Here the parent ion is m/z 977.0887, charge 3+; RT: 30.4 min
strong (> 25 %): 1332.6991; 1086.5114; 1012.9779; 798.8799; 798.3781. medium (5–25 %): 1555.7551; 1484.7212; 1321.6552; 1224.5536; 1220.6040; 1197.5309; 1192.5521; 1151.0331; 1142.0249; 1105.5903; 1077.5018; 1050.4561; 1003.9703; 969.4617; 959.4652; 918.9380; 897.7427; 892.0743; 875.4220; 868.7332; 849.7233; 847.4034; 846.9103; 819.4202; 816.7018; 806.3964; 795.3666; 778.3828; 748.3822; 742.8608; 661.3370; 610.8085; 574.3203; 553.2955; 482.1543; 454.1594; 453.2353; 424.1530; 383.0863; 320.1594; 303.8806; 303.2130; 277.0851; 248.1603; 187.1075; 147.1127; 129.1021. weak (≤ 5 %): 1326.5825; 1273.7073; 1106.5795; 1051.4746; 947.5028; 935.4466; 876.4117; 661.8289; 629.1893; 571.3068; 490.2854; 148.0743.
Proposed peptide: SC(+47.98)SGVM(+15.99)EFSTSGHAYTDTGKASGNLETK (80%)
Explained peaks: 129.1021 y(1)-H2O | 147.1127 y(1) | 248.1603 y(2) | 277.0851 int M(+15.99)E | 383.0863 b(4) | 424.1530 int M(+15.99)EF | 454.1594 a(5) | 482.1543 b(5) | 490.2854 y(4) | 553.2955 y(11)^2 | 610.8085 y(12)^2 | 629.1893 b(6) | 661.3370 y(13)^2 | 742.8608 y(14)^2 | 748.3822 y(7) | 778.3828 y(15)^2 | 819.4202 y(8) | 846.9103 y(16)^2 | 868.7332 y(25)^3 | 875.4220 y(17)^2 | 897.7427 y(26)^3 | 918.9380 y(18)^2 | 969.4617 y(19)^2 | 1003.9703 y(20)-H2O^2 | 1012.9779 y(20)^2 | 1077.5018 y(21)-H2O^2 | 1086.5114 y(21)^2 | 1105.5903 y(11) | 1142.0249 y(22)-H2O^2 | 1151.0331 y(22)^2 | 1192.5521 y(23)-CH4SO^2 | 1220.6040 y(12) | 1224.5536 y(23)^2 | 1321.6552 y(13) | 1484.7212 y(14) | 1555.7551 y(15)

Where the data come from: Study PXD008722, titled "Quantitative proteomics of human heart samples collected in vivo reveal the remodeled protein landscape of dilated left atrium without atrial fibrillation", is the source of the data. The sample under study is from Homo sapiens. Sample conditions: material: right atrium biopsy; clinical group: mitral valve regurgitation; fraction: 11. Peptides were generated by digestion with trypsin. Note that the data were acquired on Q Exactive with HCD fragmentation.